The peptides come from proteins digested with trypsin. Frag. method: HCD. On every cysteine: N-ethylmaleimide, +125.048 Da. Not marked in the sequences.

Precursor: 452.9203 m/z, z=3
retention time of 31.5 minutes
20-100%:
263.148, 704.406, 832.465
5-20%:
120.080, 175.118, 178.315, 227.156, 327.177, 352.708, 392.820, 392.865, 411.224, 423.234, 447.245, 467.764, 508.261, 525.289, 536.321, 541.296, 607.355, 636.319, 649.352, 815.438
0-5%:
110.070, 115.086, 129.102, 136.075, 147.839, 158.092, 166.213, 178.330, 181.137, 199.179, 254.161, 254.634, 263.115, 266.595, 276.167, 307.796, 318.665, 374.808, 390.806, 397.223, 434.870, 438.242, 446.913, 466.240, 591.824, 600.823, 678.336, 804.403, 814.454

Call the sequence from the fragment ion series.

A neutral mass of 1355.739 Da follows from the precursor at m/z 452.9203 with charge 3+.

y series, read from the C-terminus, starting from water plus a proton (19.018):
y1 175.118: +156.100 = R
y2 276.167: +101.049 = T
y3 423.234: +147.067 = F
y4 536.321: +113.087 = L/I
y5 607.355: +71.034 = A
y6 704.406: +97.051 = P
y7 832.465: +128.059 = Q
Between the last y ion and the whole peptide (MH+): 524.28 = a gap (residues unknown)

Together the steps give <524.28>QPALFTR, with each open stretch written as its mass. Mass does not tell L from I, so L stands for either.

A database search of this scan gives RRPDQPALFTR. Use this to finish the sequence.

- RRPD: calculated 524.282, observed 524.28
Its calculated mass is 1355.742 Da, and the precursor gives 1355.739.

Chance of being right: 0.99
Peak labels:
m/z 120.080: F immonium
m/z 158.092: y1-NH3
m/z 175.118: y1
m/z 254.161: internal-RP
m/z 254.634: b4-NH3++
m/z 263.148: b4++
m/z 276.167: y2
m/z 318.665: b5-NH3++
m/z 327.177: b5++
m/z 352.708: y6++
m/z 411.224: b7++
m/z 423.234: y3
m/z 446.913: precursor-H2O+++
m/z 447.245: precursor-NH3+++
m/z 467.764: b8++
m/z 508.261: b4-NH3
m/z 525.289: b4
m/z 536.321: y4
m/z 541.296: b9++
m/z 591.824: b10++
m/z 600.823: y10++
m/z 607.355: y5
m/z 636.319: b5-NH3
m/z 704.406: y6
m/z 804.403: b7-NH3
m/z 814.454: y7-H2O
m/z 815.438: y7-NH3
m/z 832.465: y7